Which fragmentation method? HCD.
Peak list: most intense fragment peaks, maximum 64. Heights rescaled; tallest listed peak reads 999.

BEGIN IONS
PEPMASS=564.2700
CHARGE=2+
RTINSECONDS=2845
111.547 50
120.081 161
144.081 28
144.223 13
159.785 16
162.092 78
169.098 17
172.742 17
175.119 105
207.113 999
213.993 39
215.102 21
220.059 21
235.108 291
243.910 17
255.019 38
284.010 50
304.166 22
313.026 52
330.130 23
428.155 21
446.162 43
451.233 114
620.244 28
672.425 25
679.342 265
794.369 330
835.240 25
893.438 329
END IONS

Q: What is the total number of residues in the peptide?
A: It has 9 residues.

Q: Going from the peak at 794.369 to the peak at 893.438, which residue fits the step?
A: The separation is 99.069, consistent with valine (V) at residue mass 99.068.

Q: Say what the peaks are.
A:
120.081,imm. F
175.119,y1
207.113,a2
215.102,internal-VN(+0.98)
235.108,b2
330.130,internal-VN(+0.98)D
451.233,y3
679.342,y5
794.369,y6
893.438,y7

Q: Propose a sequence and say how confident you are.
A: SFVN(+0.98)DIFER - 0.90

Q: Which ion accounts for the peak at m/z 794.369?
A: Peak at m/z 794.369, assigned y6: the last 6 residues (NDIFER), charge 1+.

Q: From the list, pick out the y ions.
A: y1, y3, y5, y6 and y7.

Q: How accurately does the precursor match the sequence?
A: m/z (calc) = 564.2720; error = -3.6 ppm.